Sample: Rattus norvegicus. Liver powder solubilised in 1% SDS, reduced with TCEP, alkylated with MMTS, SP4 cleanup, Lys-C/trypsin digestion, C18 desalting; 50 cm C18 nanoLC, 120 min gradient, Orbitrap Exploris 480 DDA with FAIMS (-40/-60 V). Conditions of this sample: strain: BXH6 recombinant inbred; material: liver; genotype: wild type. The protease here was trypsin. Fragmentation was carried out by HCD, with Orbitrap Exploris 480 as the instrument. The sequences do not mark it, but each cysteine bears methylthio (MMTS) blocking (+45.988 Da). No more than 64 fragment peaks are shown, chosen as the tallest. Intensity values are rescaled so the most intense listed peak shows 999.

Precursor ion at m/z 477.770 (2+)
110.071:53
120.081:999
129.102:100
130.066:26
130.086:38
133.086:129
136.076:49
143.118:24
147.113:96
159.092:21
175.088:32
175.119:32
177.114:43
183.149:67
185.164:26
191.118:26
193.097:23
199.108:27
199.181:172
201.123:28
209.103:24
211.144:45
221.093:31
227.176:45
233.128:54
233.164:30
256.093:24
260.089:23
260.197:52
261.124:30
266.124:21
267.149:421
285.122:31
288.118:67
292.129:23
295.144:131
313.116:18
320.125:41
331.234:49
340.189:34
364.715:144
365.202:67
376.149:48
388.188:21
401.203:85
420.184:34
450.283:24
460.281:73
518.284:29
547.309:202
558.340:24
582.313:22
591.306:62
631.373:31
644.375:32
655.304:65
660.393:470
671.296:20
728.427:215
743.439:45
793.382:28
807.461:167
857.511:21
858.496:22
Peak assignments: immonium F 120.081, y1-H2O 129.102, y1-NH3 130.086, y1 147.113, internal IS 201.123, y2 260.197, a2 267.149, internal SEA 288.118, b2 295.144, y3 331.234, internal ISEA 401.203, y4 460.281, y5 547.309, y6 660.393, y7 807.461
Peptide candidates: {"FFISEALK": "very high"}
PTMs: none; Formula: C47H71N9O12; Calculated mass: 953.5222 Da; Share of listed intensity explained: 58%; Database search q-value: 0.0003; Measured neutral mass: 953.525 Da